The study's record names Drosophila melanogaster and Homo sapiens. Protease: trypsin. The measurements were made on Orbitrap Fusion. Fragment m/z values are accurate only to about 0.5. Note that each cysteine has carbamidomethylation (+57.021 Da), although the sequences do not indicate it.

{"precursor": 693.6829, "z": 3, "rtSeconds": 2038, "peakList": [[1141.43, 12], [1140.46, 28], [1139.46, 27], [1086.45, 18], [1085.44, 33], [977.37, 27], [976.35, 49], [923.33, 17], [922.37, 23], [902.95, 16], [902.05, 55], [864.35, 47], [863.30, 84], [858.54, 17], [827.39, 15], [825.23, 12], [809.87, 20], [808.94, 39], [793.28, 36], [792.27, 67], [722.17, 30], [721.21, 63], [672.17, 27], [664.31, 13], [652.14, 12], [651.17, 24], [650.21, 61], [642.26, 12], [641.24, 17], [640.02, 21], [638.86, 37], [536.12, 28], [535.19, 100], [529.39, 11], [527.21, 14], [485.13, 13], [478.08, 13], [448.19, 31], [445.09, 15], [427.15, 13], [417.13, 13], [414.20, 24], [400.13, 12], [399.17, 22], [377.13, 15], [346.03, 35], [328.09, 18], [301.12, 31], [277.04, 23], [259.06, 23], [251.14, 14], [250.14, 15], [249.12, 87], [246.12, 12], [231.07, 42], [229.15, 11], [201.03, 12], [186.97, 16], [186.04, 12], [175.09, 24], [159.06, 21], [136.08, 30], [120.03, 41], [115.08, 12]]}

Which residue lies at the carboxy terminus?
Arginine (R)

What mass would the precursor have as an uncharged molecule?
Result 2078.027 Da; calc: (m/z − 1.00728) × 3.

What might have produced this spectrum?
EFSVNLLHYLAAADSAMAR - secure, 99%

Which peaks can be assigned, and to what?
120.03  immonium F
136.08  immonium Y
175.09  y1
246.12  y2
249.12  a2
259.06  b2-H2O
277.04  b2
346.03  b3-H2O
377.13  y3
445.09  b4-H2O
448.19  y4
535.19  y5
536.12  y5 isotope
638.86  y12 2+
650.21  y6
651.17  y6 isotope
672.17  b6-H2O
721.21  y7
722.17  y7 isotope
792.27  y8
793.28  y8 isotope
808.94  y15 2+
858.54  y16 2+
863.30  y9
864.35  y9 isotope
902.05  y17 2+
922.37  b8-H2O
976.35  y10
977.37  y10 isotope
1085.44  b9-H2O
1086.45  b9-H2O isotope
1139.46  y11

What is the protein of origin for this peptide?
Trithorax group protein osa (osa, Q8IN94, Drosophila melanogaster), residues 2384 to 2402.

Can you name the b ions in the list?
b2.

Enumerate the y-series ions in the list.
y1, y2, y3, y4, y5, y6, y7, y8, y9, y10, y11, y12, y15, y16 and y17.